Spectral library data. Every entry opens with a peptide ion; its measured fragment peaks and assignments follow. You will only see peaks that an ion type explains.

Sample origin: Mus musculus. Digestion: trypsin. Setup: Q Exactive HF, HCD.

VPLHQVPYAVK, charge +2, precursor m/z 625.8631
129.102 100 y1-H2O
130.086 30 y1-NH3
136.076 8 imm Y
147.112 47 y1
169.133 17 a2
197.128 21 b2
223.155 5 LH-CO internal
235.107 5 YA internal
246.180 20 y2
251.149 6 LH internal
317.218 7 y3
332.159 6 PYA internal
365.191 17 HQV internal
471.265 24 y8++
476.257 5 PLHQ internal
575.331 23 b5
577.331 30 y5
674.395 15 b6
804.454 6 y7
941.507 6 y8
1005.559 6 b9
1054.604 5 y9
Confidence: 99%

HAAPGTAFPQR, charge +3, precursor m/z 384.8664
120.081 100 imm F
158.091 10 y1-NH3
175.118 79 y1
200.618 10 y3++
209.103 24 b2
226.118 12 PQ internal
259.129 7 b6-H2O++
262.129 24 b3-H2O
280.139 27 b3
286.149 8 y2-NH3
303.177 9 y2
360.196 7 y6++
383.204 10 y3-NH3
400.229 64 y3
434.212 9 b5
517.250 10 b6-H2O
535.261 8 b6
547.298 16 y4
588.290 7 b7-H2O
606.295 7 b7
618.332 8 y5
Confidence: 99%

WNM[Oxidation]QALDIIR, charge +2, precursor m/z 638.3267
158.092 24 y1-NH3
159.091 72 imm W
175.118 100 y1
284.102 21 b2-NH3
401.285 25 y3
516.312 19 y4
629.395 23 y5
828.492 21 y7
911.524 25 y8-CH4SO
1025.570 18 y9-CH4SO
Confidence: 99%

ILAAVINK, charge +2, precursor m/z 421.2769
129.102 98 y1-H2O
130.086 32 y1-NH3
147.112 67 y1
199.180 100 a2
227.175 35 b2
242.149 58 AAV internal
261.155 76 y2
355.232 22 LAAV internal
374.239 44 y3
615.378 50 y6
Confidence: 99%

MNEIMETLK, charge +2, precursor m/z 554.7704
129.102 100 y1-H2O
130.086 52 y1-NH3
147.112 83 y1
229.064 28 b2-NH3
246.089 50 b2
260.197 39 y2
361.245 44 y3
375.131 28 b3
621.326 89 y5
734.412 35 y6
863.458 32 y7
977.501 28 y8
Confidence: 99%